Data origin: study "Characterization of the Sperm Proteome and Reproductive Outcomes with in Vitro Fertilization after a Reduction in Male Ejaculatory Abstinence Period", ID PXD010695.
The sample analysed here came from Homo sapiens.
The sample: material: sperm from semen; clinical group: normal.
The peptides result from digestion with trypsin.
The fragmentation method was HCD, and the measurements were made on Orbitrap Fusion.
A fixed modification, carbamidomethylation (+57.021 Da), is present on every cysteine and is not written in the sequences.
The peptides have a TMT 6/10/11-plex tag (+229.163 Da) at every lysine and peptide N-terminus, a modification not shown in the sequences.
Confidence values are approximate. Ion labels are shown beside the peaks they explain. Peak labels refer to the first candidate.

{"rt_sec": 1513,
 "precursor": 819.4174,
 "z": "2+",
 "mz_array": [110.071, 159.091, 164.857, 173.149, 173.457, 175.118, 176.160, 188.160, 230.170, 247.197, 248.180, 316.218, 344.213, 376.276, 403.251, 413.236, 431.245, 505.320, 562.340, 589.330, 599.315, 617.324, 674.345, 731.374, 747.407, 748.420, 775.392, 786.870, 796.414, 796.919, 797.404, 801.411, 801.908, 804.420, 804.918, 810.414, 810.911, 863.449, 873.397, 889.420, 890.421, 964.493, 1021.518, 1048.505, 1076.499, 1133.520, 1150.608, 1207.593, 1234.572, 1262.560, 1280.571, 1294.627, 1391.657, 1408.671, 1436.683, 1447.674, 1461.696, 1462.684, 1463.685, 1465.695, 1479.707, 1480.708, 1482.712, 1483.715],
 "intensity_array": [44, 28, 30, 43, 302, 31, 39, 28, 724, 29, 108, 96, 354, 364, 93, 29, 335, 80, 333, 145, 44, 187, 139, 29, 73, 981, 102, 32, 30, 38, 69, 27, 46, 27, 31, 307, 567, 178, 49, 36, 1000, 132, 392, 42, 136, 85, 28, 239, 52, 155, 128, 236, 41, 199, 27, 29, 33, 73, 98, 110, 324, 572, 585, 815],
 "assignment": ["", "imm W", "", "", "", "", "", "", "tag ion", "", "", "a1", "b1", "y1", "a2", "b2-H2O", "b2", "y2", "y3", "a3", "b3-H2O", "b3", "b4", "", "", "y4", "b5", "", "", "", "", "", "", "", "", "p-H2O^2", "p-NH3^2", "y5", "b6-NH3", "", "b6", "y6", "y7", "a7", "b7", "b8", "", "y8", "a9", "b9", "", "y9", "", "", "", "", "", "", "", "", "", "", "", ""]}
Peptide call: NSWGTDWGEK
Conf.: secure, 99%
PTMs: only the fixed ones | Monoisotopic mass: 1636.8251 Da | Cleavages seen: 9 of 9 | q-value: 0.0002 | Taxon: Homo sapiens | Measured neutral mass: 1636.820 Da